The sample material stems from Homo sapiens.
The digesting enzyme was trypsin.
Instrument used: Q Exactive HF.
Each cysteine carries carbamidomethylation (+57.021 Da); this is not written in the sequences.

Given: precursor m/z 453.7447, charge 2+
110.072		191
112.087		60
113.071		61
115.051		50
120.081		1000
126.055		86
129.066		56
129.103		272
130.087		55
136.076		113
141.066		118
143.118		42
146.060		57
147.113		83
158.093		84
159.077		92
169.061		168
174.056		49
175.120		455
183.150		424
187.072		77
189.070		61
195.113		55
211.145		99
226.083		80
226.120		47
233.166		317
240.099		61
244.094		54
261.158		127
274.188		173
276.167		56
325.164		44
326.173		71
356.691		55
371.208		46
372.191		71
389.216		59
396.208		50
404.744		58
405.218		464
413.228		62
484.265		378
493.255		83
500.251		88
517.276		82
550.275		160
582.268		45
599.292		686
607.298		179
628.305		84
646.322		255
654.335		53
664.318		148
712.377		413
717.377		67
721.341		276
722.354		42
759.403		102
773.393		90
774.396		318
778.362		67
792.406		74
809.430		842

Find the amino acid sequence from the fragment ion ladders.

Converting the precursor at m/z 453.7447 (2+) to neutral mass gives 905.475 Da.

Beginning at water plus a proton (19.018), read the y ions from the C-terminus:
y1 175.120: +156.102 = R
y? 646.322: +471.202 = a stretch of undetermined residues
y? 759.403: +113.081 = L/I
Beyond the last y ion, up to the whole peptide (MH+): 147.08 = F

b ladder, read from the N-terminal end, beginning with a proton (1.007):
b2 261.158: +260.151 = a gap, perhaps F + L/I
b3 389.216: +128.058 = Q
b4 517.276: +128.060 = Q

b 517.276 plus y 175.120 differs from the neutral mass plus two protons by 215.09 = a gap, perhaps N + T, or Q + S

Sequence with mass gaps: FLQQ<gap 215.09>R. L is written for L/I.

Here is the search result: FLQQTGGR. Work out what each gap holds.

The gap of 215.09 is TGG, calculated 215.091.
The peptide's calculated mass is 905.472 Da.

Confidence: 0.95
What each peak is: 112.087 immonium R-NH3, 120.081 immonium F, 158.093 y(1)-NH3, 175.120 y(1), 233.166 a(2), 261.158 b(2), 371.208 b(3)-H2O, 372.191 b(3)-NH3, 389.216 b(3), 500.251 b(4)-NH3, 517.276 b(4), 628.305 y(6)-H2O, 646.322 y(6), 759.403 y(7)